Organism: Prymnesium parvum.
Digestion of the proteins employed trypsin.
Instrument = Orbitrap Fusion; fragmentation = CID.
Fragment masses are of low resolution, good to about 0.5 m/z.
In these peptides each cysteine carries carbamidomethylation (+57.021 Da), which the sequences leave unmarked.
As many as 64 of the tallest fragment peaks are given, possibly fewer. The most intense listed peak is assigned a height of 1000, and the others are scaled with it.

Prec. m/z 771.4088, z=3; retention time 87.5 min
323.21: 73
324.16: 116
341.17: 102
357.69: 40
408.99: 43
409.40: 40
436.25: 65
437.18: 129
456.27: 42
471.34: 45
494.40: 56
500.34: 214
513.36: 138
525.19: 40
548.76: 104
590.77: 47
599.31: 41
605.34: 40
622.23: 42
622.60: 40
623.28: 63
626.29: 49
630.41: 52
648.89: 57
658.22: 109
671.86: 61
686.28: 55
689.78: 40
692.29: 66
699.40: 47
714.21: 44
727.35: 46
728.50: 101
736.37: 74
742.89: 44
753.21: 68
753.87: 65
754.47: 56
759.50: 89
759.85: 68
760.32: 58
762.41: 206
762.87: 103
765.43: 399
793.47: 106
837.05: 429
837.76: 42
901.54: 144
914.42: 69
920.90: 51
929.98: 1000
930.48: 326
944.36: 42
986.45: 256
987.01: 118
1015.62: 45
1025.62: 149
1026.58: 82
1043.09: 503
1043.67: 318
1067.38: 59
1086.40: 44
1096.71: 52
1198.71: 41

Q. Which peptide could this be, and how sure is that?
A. QVLLGESTTSSIAPVDGWAKPR
Probability correct: 0.99
Could also be: none found

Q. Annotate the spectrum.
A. 471.34 y4, 1025.62 y9, 513.36 y9++, 1096.71 y10, 548.76 y10++, 605.34 y11++, 648.89 y12++, 793.47 y15++, 837.05 y16++, 929.98 y18++, 986.45 y19++, 658.22 y19+++, 1043.09 y20++, 341.17 b3, 727.35 b7, 323.21 b3-H2O, 324.16 b3-NH3, 436.25 b4-H2O, 437.18 b4-NH3, 494.40 b5-NH3, 1198.71 b12-H2O, 901.54 y17++ or a9, 765.43 precursor-H2O+++, 1026.58 y9 isotope

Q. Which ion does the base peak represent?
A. You are looking at y18++ at m/z 929.98, which corresponds to the last 18 residues (GESTTSSIAPVDGWAKPR), charge 2+.

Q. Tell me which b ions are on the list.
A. b3 and b7.

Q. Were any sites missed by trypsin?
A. None.

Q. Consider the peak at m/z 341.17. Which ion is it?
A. That peak, m/z 341.17, is b3: the first 3 residues (QVL), charge 1+.